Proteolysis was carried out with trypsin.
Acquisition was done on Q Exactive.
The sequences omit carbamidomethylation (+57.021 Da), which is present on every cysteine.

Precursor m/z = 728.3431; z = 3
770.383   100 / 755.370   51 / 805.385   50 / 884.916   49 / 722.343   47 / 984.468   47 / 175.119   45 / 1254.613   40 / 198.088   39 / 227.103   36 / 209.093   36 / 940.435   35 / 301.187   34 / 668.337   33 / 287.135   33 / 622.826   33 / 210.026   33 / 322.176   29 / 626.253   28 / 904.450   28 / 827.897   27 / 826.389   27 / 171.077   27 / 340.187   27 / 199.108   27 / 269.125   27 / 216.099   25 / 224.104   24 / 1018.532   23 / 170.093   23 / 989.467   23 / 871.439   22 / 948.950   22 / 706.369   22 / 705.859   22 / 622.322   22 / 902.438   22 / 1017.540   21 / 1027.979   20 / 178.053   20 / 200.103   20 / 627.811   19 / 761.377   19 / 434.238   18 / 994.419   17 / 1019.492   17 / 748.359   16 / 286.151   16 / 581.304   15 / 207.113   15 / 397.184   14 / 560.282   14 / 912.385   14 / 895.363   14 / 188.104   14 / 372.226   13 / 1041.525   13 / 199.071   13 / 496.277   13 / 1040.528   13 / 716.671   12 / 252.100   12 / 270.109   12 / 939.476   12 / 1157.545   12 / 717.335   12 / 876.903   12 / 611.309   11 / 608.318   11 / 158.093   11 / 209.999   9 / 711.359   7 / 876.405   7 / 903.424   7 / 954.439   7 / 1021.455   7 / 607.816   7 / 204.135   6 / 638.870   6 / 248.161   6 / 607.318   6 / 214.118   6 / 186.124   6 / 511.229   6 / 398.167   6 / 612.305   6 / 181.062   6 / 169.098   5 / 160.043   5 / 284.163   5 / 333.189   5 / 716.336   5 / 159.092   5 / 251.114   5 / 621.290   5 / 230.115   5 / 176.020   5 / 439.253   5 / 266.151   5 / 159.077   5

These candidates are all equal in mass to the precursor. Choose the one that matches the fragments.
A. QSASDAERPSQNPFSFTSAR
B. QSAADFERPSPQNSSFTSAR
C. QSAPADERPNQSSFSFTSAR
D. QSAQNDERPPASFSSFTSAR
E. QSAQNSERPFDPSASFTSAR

D, i.e. QSAQNDERPPASFSSFTSAR.

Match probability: 99%
Fragment assignments:
158.093,y_1-NH3
159.077,SA internal
169.098,PA internal
175.119,y_1
188.104,a_2
198.088,b_2-H2O
199.071,b_2-NH3
200.103,AQ internal
216.099,b_2
266.151,PPA internal
269.125,b_3-H2O
270.109,b_3-NH3
286.151,ER internal
287.135,b_3
333.189,y_3
397.184,b_4-H2O
398.167,b_4-NH3
434.238,y_4
511.229,b_5-H2O
581.304,y_5
626.253,b_6-H2O
627.811,y_12(2+)
668.337,y_6
705.859,y_13(2+)
722.343,p-H2O(3+)
755.370,y_7
761.377,y_14-H2O(2+)
770.383,y_14(2+)
827.897,y_15(2+)
876.405,y_16-NH3(2+)
876.903,y_16-NH3(2+)+i
884.916,y_16(2+)
902.438,y_8
912.385,b_8-NH3
940.435,y_17-NH3(2+)
948.950,y_17(2+)
984.468,y_18(2+)
989.467,y_9
1027.979,y_19(2+)
1157.545,y_11
1254.613,y_12